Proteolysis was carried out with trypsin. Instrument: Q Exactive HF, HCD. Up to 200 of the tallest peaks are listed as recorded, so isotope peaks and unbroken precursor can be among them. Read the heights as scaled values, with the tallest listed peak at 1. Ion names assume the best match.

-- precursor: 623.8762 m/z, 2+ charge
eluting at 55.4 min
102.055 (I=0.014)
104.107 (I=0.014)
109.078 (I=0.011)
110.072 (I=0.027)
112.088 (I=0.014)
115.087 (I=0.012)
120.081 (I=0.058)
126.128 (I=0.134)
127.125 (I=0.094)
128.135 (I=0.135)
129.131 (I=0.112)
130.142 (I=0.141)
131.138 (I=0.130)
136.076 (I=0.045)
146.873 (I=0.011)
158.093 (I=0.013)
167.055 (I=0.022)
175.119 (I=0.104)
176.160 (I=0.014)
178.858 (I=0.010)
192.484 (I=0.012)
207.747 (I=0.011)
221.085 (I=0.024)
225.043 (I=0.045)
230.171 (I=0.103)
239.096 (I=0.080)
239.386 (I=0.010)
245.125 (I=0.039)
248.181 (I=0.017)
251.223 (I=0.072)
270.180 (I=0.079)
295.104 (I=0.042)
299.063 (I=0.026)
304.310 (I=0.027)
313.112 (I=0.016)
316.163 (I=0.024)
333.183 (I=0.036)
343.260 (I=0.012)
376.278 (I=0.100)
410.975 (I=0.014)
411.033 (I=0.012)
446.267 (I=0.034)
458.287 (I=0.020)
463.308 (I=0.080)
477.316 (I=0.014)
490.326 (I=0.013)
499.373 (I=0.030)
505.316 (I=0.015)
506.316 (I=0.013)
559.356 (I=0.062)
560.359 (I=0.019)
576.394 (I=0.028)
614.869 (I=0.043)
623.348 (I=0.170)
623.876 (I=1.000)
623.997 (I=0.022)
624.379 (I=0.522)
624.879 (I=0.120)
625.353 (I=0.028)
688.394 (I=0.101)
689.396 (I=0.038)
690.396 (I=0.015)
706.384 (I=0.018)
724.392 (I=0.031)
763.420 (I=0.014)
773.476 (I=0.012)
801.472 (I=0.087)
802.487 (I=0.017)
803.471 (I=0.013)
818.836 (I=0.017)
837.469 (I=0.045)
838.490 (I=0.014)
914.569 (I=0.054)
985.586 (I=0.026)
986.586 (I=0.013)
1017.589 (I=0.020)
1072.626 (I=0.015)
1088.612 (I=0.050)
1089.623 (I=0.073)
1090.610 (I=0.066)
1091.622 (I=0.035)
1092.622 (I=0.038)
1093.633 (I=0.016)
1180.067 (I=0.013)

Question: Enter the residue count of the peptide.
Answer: It has 9 residues.

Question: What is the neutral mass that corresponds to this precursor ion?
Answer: Subtract 1.00728 from the m/z and multiply the result by 2: 1245.738 Da.

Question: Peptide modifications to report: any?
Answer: Yes, list a TMT 6/10/11-plex tag on the N-terminus.

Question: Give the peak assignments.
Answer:
102.055	imm(E)
112.088	imm(R-NH3)
126.128	tag reporter
127.125	tag reporter
128.135	tag reporter
129.131	tag reporter
130.142	tag reporter
131.138	tag reporter
158.093	y_1-NH3
175.119	y_1
230.171	cleaved tag
245.125	y_2-NH3
316.163	y_3-NH3
333.183	b_1
446.267	b_2
559.356	b_3
560.359	b_3 isotope
614.869	p-H2O 2+
623.876	p 2+
624.379	p 2+ isotope
624.879	p 2+ 2nd isotope
688.394	b_4
689.396	b_4 isotope
690.396	b_4 2nd isotope
801.472	b_5
914.569	b_6
985.586	b_7
986.586	b_7 isotope
1072.626	b_8

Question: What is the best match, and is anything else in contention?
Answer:
1) [TMT6plex]-CLIEILASR (secure)

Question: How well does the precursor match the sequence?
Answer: The mass error is +4.9 ppm, as the calculated m/z is 623.8732.